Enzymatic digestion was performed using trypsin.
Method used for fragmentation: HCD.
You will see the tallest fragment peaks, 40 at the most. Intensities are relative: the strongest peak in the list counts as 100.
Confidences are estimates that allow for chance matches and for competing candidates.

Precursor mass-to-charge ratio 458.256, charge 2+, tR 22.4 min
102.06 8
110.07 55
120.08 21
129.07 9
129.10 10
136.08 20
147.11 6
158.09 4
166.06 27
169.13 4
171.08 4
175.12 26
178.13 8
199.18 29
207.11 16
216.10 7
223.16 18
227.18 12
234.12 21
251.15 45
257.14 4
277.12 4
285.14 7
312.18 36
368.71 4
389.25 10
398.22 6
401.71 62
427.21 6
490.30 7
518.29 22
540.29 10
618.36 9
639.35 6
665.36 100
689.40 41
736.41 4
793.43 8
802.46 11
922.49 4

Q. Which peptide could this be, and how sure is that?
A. LHFETIR
Probability correct: 98%
Competing matches: none

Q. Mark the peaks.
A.
102.06,imm(E)
110.07,imm(H)
120.08,imm(F)
158.09,y_1-NH3
175.12,y_1
223.16,a_2
251.15,b_2
257.14,HF-CO internal
277.12,FE internal
285.14,HF internal
389.25,y_3
398.22,b_3
401.71,y_6^2
518.29,y_4
665.36,y_5

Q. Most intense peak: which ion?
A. At m/z 665.36: y_5, corresponding to the last 5 residues (FETIR), charge 1+.

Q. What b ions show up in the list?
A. b2 and b3.